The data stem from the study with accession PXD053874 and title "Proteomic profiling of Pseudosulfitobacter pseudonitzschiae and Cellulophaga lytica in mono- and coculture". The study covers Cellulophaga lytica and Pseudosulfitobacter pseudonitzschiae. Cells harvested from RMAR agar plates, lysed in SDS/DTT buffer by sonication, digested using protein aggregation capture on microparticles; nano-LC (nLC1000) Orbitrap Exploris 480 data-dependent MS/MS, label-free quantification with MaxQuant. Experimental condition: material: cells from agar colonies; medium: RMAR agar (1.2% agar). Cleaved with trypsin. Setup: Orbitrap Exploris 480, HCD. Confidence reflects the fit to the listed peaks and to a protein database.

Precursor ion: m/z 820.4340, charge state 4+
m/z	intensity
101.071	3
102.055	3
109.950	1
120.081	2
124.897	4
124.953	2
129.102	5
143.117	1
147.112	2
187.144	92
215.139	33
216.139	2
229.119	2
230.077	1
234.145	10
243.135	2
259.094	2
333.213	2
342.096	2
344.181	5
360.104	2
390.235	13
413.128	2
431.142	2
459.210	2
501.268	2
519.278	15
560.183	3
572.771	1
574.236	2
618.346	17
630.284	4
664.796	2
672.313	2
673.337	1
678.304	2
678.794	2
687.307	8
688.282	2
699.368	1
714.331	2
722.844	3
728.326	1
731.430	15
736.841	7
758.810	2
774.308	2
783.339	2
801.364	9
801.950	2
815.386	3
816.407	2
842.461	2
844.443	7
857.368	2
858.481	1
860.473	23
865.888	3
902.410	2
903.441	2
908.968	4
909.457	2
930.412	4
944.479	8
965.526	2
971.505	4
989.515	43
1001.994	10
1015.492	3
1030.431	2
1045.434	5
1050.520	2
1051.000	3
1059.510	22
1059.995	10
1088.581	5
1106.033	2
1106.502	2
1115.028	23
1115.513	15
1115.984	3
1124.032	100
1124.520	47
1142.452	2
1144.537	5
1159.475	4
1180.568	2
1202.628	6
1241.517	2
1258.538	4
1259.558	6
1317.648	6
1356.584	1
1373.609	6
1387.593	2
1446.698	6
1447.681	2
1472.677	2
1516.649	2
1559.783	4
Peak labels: imm. Q 101.071, imm. E 102.055, imm. F 120.081, y1-H2O 129.102, y1 147.112, y4-H2O²⁺ 243.135, y7 816.407, b16²⁺ 858.481, y8 903.441, b18²⁺ 965.526
Peptide candidates:
#1 TKFEALGLDKSLLDAIVDLGFESPSEVQEK | 60%